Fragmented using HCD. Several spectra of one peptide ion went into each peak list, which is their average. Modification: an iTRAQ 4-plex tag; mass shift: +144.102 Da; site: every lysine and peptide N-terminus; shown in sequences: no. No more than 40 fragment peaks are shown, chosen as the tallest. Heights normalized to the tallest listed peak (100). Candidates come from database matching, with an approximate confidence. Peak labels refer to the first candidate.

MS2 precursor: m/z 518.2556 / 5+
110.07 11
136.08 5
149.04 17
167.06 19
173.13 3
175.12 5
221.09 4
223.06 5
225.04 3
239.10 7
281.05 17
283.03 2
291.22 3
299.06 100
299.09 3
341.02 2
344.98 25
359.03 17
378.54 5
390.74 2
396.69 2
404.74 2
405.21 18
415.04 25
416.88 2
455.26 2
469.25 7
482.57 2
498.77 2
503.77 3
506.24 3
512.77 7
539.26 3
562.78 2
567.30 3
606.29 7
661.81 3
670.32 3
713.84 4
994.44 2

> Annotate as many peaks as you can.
{"y1": 175.12, "y4": 539.26, "y6++": 405.21, "y8++": 506.24, "y9++": 562.78, "y10++": 606.29, "y11++": 670.32, "y12++": 713.84, "b4++": 404.74, "b5++": 469.25, "b6++": 512.77, "b8+++": 416.88, "y6-NH3++": 396.69, "y8-NH3": 994.44, "y11-NH3++": 661.81, "b6-H2O++": 503.77, "immonium H": 110.07, "immonium Y": 136.08}

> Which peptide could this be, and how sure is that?
NNKYESHSQSLSDNRNSYR - 99%

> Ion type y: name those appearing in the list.
y1, y4, y6, y8, y9, y10, y11 and y12.

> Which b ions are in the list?
b4, b5, b6 and b8.